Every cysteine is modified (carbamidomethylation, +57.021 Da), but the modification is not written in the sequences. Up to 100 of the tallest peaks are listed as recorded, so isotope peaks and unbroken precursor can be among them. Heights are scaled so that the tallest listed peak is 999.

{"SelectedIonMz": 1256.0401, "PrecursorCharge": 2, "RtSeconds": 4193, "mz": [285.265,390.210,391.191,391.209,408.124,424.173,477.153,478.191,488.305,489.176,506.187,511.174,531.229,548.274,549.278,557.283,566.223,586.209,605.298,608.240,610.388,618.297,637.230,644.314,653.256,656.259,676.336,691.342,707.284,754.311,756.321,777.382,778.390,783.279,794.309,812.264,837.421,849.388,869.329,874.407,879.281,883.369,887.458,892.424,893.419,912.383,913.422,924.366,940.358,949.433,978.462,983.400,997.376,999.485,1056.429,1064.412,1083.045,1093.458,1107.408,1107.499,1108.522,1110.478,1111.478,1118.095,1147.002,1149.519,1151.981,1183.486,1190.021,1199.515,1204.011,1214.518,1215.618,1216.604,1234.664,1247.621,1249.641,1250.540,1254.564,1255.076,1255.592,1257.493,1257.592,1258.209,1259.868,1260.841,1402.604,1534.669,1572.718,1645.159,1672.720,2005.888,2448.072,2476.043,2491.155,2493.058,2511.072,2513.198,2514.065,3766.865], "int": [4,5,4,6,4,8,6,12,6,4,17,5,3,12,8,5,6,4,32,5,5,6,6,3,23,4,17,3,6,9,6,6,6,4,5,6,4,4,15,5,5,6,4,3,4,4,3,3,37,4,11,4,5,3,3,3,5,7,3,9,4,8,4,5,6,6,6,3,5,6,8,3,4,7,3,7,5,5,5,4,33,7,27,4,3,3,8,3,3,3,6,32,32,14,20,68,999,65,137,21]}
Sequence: DSM[Oxidation]GVFTDAGLM[Oxidation]FESNTAGGTNTR
Confidence in the match: 0.90
Other contenders: nothing close
Modified residues: oxidation on M3 and oxidation on M12 | Elemental formula: C102H159N29O41S2 | Monoisotopic mass: 2510.0690 Da | Cleavages seen: 14 of 23 | Observed mass: 2510.066 Da
Annotation:
2511.072  precursor
940.358  b9
2005.888  y19
605.298  y6
653.256  b6
506.187  b5
676.336  y7
869.329  b8
548.274  y5
478.191  a5
978.462  y10
1107.499  y11
754.311  b7
549.278  y5 M+1
1110.478  b11
777.382  y8
874.407  y9-NH3
1190.021  y23-NH3^2
390.210  y3
997.376  b10
1111.478  b11 M+1

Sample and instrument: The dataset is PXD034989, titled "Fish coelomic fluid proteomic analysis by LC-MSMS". Proteolytic enzyme: trypsin. Acquisition instrument: timsTOF Pro.